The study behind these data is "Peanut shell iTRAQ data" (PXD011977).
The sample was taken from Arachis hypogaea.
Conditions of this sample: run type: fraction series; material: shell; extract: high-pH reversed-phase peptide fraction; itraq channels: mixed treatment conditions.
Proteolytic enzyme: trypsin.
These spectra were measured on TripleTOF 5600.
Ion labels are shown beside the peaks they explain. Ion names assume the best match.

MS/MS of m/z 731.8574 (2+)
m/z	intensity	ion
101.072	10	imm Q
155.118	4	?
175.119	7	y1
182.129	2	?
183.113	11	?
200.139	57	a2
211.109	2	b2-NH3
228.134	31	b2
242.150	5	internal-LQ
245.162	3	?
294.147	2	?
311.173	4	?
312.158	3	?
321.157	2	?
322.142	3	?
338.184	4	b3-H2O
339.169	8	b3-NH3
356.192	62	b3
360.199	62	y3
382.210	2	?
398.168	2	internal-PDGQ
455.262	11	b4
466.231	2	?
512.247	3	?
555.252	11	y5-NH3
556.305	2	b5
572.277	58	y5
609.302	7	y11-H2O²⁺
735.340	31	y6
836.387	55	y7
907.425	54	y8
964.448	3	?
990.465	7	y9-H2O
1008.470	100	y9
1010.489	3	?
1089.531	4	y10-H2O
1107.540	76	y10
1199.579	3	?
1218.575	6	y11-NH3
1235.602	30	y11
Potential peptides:
  NLQVTATYPDGQR, 99%
Mods: none; Chemical formula: C62H99N19O22; Precursor mass error: -14.3 ppm; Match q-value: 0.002; Measured neutral mass: 1461.700 Da; Order taken from the database: N1-L2, P9-D10, G11-Q12